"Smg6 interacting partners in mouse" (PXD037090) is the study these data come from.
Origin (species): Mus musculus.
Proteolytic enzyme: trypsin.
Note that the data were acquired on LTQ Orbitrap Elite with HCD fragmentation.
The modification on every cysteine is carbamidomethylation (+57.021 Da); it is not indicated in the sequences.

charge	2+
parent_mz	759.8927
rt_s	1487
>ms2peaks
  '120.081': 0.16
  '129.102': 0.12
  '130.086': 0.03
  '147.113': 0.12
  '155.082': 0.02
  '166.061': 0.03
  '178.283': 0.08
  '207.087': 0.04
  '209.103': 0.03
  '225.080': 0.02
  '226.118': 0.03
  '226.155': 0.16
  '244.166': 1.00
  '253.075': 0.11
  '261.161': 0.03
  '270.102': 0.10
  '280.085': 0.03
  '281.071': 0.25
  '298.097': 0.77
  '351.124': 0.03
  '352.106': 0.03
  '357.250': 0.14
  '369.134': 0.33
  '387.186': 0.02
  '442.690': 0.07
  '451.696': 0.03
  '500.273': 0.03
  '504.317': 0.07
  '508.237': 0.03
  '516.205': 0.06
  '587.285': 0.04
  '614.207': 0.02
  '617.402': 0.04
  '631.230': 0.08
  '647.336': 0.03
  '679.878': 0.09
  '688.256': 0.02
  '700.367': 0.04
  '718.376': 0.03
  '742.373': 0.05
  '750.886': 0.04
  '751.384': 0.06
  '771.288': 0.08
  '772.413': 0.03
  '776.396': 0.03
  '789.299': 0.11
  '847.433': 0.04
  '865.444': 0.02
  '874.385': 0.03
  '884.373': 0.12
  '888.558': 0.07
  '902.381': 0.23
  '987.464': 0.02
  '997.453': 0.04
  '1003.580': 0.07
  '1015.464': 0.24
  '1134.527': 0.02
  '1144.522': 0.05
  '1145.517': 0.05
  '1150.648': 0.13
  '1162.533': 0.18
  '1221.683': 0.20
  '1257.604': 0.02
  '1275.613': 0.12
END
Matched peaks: 147.113 -> y1 +K, 244.166 -> y2 +P, 357.250 -> y3 +L, 504.317 -> y4 +F, 617.402 -> y5 +L, 888.558 -> y8 +GTI, 1003.580 -> y9 +D, 1150.648 -> y10 +F, 1221.683 -> y11 +A, 679.878 -> y12++ +H, 298.097 -> b2 +CH, 369.134 -> b3 +A, 516.205 -> b4 +F, 631.230 -> b5 +D, 688.256 -> b6 +G, 789.299 -> b7 +T, 902.381 -> b8 +I, 451.696 -> b8++, 1015.464 -> b9 +L, 508.237 -> b9++, 1162.533 -> b10 +F, 1275.613 -> b11 +L, 129.102 -> y1-H2O, 130.086 -> y1-NH3, 226.155 -> y2-H2O, 280.085 -> b2-H2O, 351.124 -> b3-H2O, 771.288 -> b7-H2O, 884.373 -> b8-H2O, 442.690 -> b8-H2O++, 997.453 -> b9-H2O, 1144.522 -> b10-H2O, 1257.604 -> b11-H2O, 270.102 -> a2, 874.385 -> a8, 750.886 -> precursor-H2O++, 751.384 -> precursor-NH3++, 209.103 -> internal HA, 261.161 -> internal LF, 387.186 -> internal DGTI, 120.081 -> immonium F, 1145.517 -> b10-H2O iso1
Peptide call: CHAFDGTILFLPK
Estimated probability: 99%
Alternatives: -
Mods: only the fixed ones | Calculated mass: 1517.7701 Da | Mass error: +0.5 ppm | Explained intensity: 84% | Backbone bonds with an ion: 12 of 12 | From protein: Piwi-like protein 1 (Piwil1, Q9JMB7) | Position in protein: 161-173 | Residues the ladder does not order: none